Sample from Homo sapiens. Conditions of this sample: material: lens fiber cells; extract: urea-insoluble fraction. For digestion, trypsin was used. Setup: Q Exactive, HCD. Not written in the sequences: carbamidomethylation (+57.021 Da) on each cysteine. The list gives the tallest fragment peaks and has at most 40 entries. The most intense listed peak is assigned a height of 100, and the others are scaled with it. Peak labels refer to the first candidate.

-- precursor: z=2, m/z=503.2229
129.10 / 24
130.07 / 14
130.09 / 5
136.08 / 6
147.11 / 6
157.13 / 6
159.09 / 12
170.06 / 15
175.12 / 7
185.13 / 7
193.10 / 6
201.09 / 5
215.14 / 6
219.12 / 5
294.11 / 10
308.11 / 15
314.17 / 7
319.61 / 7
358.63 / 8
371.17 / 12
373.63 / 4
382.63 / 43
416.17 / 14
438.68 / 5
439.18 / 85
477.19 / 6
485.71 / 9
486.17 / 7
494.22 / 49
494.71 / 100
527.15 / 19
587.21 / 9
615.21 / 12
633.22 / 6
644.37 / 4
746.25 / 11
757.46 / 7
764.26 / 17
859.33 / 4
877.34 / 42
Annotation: nothing assigned
Call: not identified